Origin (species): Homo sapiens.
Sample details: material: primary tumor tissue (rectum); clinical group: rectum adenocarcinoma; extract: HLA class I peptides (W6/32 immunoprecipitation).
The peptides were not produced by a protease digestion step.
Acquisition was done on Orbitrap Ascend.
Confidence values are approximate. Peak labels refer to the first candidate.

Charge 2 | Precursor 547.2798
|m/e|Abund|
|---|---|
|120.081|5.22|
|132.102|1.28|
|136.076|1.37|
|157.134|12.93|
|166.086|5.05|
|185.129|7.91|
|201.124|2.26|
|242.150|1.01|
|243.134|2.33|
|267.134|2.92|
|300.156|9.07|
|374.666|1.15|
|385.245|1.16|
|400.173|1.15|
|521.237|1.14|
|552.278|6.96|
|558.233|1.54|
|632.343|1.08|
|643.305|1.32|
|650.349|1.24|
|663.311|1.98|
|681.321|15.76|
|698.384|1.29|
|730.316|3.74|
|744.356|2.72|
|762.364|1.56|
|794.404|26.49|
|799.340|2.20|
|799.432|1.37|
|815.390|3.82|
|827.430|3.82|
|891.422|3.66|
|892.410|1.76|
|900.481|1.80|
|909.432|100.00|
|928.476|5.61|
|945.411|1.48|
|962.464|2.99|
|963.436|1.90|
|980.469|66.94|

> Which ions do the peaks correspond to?
imm F = 120.081, a2 = 157.134, y1 = 166.086, b2 = 185.129, internal-LE = 243.134, y2 = 267.134, b3 = 300.156, y4 = 552.278, y5-H2O = 663.311, y5 = 681.321, b6 = 698.384, y6 = 794.404, a7 = 799.432, b7 = 827.430, y7-H2O = 891.422, y7-NH3 = 892.410, a8 = 900.481, y7 = 909.432, b8 = 928.476, y8-H2O = 962.464, y8-NH3 = 963.436, y8 = 980.469

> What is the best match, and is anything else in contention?
IADLERETF
Conf.: 99%

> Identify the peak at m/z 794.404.
Identity of m/z 794.404: y6 - the last 6 residues (LERETF), charge 1+.

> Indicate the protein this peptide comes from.
Protein virilizer homolog (VIRMA, Q69YN4), residues 308 to 316.

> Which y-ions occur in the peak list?
y1, y2, y4, y5, y6, y7 and y8.

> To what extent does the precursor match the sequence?
We calculate m/z 547.2798, so the error is -0.1 ppm.